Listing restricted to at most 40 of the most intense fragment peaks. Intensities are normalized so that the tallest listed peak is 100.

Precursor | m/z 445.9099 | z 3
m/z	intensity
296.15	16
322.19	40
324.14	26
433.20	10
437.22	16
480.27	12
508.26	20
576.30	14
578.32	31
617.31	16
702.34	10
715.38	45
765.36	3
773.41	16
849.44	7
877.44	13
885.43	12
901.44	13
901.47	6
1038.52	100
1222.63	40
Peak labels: 578.32 = y5 | 715.38 = y6 | 1038.52 = y8 | 576.30 = y9 2+ | 1222.63 = y10 | 296.15 = internal-HW-CO | 322.19 = internal-AIH | 324.14 = internal-HW | 437.22 = internal-IHW | 508.26 = internal-AIHW
Top candidate: LAIHWHGVFQK, secure
Molecular formula: C65H94N18O13
Calculated monoisotopic mass: 1334.7248 Da
Precursor error: -12.6 ppm
Share of listed intensity explained: 74%
Bonds covered: 5 of 10
Precursor neutral mass: 1334.708 Da
Cleavage: one end was not made by the enzyme

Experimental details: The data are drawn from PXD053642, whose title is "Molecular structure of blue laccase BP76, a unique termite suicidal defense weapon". The sample was prepared from Neocapritermes taracua. Recorded for this sample: material: purified blue laccase BP76 protein; extract: LysC and trypsin digest. Proteins were digested with trypsin. Instrument: timsTOF SCP.